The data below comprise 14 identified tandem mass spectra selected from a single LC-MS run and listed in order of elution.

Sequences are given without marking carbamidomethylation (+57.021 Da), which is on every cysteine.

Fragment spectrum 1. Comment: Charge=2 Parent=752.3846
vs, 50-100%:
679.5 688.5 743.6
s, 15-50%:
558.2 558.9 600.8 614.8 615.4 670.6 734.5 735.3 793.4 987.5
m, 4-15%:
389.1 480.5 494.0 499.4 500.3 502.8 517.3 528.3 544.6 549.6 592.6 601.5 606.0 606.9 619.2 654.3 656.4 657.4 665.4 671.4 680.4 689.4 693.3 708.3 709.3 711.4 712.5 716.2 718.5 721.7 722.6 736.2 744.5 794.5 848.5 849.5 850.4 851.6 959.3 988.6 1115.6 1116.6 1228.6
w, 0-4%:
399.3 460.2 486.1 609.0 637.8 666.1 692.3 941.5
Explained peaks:
679.5,b11 2+
743.6,p-H2O 2+
558.2,b9 2+
793.4,b6
987.5,b8
528.3,b4
656.4,b5
850.4,b7
1115.6,b9
988.6,b8 iso1
500.3,a4 or y4-NH3
711.4,y6
848.5,y7
1228.6,b10
654.3,y5
1116.6,b9 iso1
517.3,y4
794.5,b6 iso1
851.6,b7 iso1
693.3,y6-H2O
712.5,y6 iso1
657.4,b5 iso1
849.5,y7 iso1
499.4,y4-H2O
399.3,b3
Best match: LREEQHGHQIEK
Confidence in the match: 99%

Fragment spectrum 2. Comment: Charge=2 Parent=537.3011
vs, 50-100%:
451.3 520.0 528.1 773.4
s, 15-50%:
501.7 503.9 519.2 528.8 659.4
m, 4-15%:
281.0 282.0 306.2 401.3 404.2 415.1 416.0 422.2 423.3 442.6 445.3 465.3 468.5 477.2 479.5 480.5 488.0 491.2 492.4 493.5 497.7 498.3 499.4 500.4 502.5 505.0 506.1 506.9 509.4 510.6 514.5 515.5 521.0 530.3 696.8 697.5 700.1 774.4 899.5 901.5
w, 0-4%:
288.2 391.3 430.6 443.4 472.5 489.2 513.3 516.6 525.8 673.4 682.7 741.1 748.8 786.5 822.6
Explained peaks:
528.1,p-H2O 2+
773.4,y6
451.3,y7 2+
501.7,y8 2+
659.4,y5
901.5,y7
530.3,y4
401.3,y3
774.4,y6 iso1
899.5,b8
513.3,y4-NH3
786.5,b7
673.4,b6
288.2,y2
Best match: ATKNEEILR
Confidence in the match: 99%

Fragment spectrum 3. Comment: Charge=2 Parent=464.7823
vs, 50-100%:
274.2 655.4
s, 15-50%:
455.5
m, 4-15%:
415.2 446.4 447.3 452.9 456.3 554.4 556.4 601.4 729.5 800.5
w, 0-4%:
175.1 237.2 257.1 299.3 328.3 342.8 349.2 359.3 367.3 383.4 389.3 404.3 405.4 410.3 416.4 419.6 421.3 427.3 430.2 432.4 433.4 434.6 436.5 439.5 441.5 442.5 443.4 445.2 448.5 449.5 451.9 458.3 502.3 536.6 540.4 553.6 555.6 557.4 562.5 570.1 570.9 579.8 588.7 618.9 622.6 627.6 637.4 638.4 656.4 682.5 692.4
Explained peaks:
655.4,b6
274.2,y2
455.5,p-H2O 2+
800.5,y7
729.5,y6
601.4,y5
638.4,b6-NH3
502.3,y4
540.4,b5
637.4,b6-H2O
175.1,y1
656.4,b6 iso1
427.3,b4
410.3,b4-NH3
Best match: KAQVIDVR
Confidence in the match: 99%

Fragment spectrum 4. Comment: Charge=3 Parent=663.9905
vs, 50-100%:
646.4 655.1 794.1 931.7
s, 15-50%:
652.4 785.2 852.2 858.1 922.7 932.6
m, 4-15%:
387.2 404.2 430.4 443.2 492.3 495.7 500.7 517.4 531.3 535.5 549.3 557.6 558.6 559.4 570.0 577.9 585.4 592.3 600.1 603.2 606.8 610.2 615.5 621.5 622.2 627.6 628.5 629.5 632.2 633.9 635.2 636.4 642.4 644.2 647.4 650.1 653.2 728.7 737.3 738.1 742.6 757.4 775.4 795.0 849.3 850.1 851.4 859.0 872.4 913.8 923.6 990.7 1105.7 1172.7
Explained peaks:
931.7,y15 2+
794.1,y13 2+
646.4,y5
858.1,b14 2+
922.7,b15 2+ or y15-H2O 2+
647.4,y5 iso1
495.7,y8 2+
990.7,y8
851.4,y14 2+
404.2,b3
775.4,y6
757.4,y6-H2O
517.4,b4
1105.7,y9
Best match: KCDIRPDDSKEQLEEK
Confidence in the match: 99%

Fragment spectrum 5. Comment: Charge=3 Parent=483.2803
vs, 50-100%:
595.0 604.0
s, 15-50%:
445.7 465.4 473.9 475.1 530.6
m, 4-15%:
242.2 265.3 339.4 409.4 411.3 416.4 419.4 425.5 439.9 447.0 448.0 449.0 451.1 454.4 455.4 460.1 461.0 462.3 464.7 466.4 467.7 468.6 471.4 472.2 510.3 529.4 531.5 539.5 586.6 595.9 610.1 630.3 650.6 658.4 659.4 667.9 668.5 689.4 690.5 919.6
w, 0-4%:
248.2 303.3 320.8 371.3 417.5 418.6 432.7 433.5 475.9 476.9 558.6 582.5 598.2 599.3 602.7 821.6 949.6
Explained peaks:
604.0,y10 2+
595.0,y10-H2O 2+
445.7,y11 3+
416.4,y3
471.4,a4
539.5,y9 2+
529.4,y4
425.5,b11 3+
658.4,y5
447.0,y7 2+
667.9,y11 2+
242.2,b2
411.3,y6 2+
659.4,y5 iso1
371.3,b3
821.6,y6
949.6,y8
417.5,y3 iso1
303.3,y2
Best match: LKEQGAYEIIKR
Confidence in the match: 99%

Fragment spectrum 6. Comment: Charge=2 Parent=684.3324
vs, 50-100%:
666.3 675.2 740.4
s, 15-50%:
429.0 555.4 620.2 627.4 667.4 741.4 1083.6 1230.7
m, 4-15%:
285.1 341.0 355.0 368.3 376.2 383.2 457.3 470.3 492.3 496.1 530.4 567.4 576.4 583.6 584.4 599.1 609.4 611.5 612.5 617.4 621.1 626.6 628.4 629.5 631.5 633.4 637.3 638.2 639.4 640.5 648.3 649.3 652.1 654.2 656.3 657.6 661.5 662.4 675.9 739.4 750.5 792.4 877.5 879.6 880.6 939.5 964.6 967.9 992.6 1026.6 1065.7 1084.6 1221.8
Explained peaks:
675.2,p-H2O 2+
1083.6,y10
1230.7,y11
285.1,b2
739.4,y6
992.6,b9
1084.6,y10 iso1
576.4,y5
376.2,y3
1026.6,y9
1065.7,y10-H2O
939.5,y8
964.6,a9
792.4,b7
530.4,b5
457.3,y4-H2O
470.3,y8 2+
Best match: HFGSTVYTVNDK
Confidence in the match: 99%

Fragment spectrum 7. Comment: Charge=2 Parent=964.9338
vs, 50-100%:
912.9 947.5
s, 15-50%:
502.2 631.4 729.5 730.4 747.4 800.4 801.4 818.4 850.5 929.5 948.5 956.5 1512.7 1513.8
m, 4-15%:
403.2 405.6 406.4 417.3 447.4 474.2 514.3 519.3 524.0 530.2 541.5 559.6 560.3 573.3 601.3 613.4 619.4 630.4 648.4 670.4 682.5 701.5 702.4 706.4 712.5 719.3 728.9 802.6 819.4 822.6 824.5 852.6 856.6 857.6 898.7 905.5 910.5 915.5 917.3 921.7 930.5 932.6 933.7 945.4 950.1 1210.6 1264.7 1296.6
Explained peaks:
1512.7,b12
1513.8,b12 iso1
648.4,b5-NH3
417.3,y3
519.3,b4-NH3
915.5,y7-NH3
1296.6,b10
932.6,y7
1264.7,y10
524.0,y8 2+
514.3,y4-H2O
Best match: YSREEMSNIWTDQNR
Confidence in the match: 90%

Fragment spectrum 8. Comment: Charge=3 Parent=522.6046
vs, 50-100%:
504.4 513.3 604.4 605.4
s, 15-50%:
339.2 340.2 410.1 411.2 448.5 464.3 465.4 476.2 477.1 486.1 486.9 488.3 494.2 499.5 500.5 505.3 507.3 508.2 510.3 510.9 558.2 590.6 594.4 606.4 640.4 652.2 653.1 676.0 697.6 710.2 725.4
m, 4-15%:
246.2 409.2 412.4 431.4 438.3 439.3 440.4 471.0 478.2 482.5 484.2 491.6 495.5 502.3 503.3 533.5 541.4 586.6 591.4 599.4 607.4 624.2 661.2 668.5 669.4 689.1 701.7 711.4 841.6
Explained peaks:
486.1,b4
594.4,y5
725.4,y6
246.2,y2
484.2,y8 2+
661.2,b11 2+
431.4,y4
599.4,b5
Best match: KEDIINQMYQGVK
Confidence in the match: 95%

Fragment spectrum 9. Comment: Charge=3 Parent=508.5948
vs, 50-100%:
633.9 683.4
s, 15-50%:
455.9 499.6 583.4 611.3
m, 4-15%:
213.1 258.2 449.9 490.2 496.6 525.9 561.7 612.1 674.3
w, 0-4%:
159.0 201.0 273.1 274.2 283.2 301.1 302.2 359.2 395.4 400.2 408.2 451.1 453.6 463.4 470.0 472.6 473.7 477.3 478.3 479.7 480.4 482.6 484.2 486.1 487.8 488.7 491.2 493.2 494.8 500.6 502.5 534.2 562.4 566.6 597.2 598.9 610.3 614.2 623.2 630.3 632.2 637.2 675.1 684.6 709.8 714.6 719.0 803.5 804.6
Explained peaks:
633.9,y11 2+
683.4,y12 2+
455.9,y12 3+
583.4,y10 2+
525.9,y9 2+
258.2,b3
480.4,b10 2+
359.2,b4
482.6,y8 2+
719.0,y13 2+
Best match: SAVTDSDGIIKFDR
Confidence in the match: 99%

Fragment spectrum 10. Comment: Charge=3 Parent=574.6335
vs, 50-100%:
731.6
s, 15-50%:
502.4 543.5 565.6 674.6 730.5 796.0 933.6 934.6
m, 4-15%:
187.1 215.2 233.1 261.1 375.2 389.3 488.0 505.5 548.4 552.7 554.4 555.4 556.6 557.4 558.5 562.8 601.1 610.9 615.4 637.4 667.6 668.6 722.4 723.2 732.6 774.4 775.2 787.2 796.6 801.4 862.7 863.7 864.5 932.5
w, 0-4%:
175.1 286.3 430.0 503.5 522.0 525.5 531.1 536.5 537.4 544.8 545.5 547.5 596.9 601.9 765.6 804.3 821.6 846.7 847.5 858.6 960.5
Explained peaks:
731.6,y12 2+
796.0,y13 2+
730.5,y6
502.4,y4
674.6,y11 2+
543.5,y9 2+
554.4,b9 2+
787.2,y13-H2O 2+
389.3,y3
615.4,y5
261.1,b2
601.1,y10 2+
488.0,b8-H2O 2+ or y12 3+
667.6,b11 2+
637.4,b5
610.9,b10 2+
233.1,a2
375.2,b3
430.0,y7 2+
858.6,y7
503.5,y4 iso1
175.1,y1
Best match: MENFDKVKDIIVDR
Confidence in the match: 99%

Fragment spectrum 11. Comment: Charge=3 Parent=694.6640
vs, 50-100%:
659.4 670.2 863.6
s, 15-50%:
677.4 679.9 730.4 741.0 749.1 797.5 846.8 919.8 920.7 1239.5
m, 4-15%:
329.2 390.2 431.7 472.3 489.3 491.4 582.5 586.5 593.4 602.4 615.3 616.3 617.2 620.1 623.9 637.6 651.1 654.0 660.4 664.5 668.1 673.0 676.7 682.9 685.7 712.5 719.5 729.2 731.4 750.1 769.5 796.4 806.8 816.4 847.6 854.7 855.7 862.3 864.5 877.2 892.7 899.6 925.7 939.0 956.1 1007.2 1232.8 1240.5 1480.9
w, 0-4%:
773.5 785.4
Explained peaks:
659.4,y6
730.4,y7
846.8,b16 2+
1239.5,b11
741.0,b14 2+
797.5,b15 2+
796.4,y15 2+
489.3,y4
660.4,y6 iso1
602.4,y5
676.7,b12 2+
620.1,b11 2+
712.5,b13 2+
668.1,b12-H2O 2+
390.2,y3
1240.5,b11 iso1
472.3,y4-NH3
491.4,b4
Best match: YVNNPNGSYDDIAGIVNEK
Confidence in the match: 90%

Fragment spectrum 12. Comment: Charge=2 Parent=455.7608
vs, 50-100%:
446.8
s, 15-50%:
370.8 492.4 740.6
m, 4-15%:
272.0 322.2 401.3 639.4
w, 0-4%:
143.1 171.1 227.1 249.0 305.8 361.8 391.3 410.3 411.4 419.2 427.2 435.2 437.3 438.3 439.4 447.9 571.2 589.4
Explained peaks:
446.8,p-H2O 2+
740.6,y6
370.8,y6 2+
492.4,y4
639.4,y5
401.3,b4-H2O
322.2,y2
272.0,b3
143.1,a2
435.2,y3
419.2,b4
171.1,b2
589.4,b6
Best match: GITFGLFR
Confidence in the match: 99%

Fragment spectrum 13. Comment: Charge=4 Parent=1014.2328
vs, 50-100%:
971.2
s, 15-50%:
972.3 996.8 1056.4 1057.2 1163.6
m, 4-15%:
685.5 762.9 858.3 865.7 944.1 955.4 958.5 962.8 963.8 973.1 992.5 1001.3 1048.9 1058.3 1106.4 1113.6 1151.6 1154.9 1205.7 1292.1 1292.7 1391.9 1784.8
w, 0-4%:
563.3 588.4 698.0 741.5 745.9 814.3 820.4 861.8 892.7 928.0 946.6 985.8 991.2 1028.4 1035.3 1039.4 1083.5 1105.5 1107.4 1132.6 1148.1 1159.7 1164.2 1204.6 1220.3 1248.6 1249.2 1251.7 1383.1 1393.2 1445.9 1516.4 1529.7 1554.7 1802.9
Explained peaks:
971.2,y19 2+
1056.4,y21 2+
1057.2,b19 2+
1001.3,b18 2+
1106.4,b20 2+
1391.9,y28 2+
1529.7,y15
1105.5,y22 2+
1159.7,b9
Best match: YYNKYPTTQIEASGLDVGLPEGQMGNSEVGHMNIGAGR
Confidence in the match: 90%

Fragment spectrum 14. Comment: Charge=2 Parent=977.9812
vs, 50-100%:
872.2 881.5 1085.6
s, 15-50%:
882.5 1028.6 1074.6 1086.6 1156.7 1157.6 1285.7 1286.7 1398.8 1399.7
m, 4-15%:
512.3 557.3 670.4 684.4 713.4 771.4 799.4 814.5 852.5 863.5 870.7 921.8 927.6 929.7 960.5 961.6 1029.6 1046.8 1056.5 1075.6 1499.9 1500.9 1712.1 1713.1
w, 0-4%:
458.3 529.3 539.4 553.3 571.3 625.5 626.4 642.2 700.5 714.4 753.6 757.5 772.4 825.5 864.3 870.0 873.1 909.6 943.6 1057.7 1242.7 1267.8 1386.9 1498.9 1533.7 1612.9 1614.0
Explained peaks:
881.5,y9
1085.6,y11
1156.7,y12
1285.7,y13
1398.8,y14
882.5,y9 iso1
1286.7,y13 iso1
1086.6,y11 iso1
1157.6,y12 iso1
1399.7,y14 iso1
1028.6,y10
1074.6,b10
870.7,b8
799.4,b7
713.4,y7
1029.6,y10 iso1
557.3,b5
863.5,y9-H2O
1056.5,b10-H2O
670.4,b6
1075.6,b10 iso1
771.4,a7
927.6,b9
852.5,b8-H2O
1500.9,b15-H2O iso1
1499.9,b15-H2O
529.3,a5
626.4,y6
1057.7,b10-H2O iso1
864.3,y9-H2O iso1
458.3,b4
714.4,y7 iso1
1614.0,y16 iso1
909.6,b9-H2O
1242.7,b12
1612.9,y16
Best match: WGVDVIEAGFPASSTGSFK
Confidence in the match: 99%

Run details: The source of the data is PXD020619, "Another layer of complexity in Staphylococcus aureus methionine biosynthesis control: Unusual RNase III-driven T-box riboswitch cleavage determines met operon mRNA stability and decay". The sample was prepared from Staphylococcus aureus subsp. aureus str. Newman. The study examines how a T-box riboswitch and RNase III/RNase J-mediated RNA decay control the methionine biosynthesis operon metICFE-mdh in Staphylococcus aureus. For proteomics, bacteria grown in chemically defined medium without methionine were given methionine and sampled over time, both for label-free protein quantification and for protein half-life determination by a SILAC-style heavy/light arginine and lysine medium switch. Cleaved with trypsin. MS/MS fragmentation: CID. Fragment tolerance: 0.5 m/z.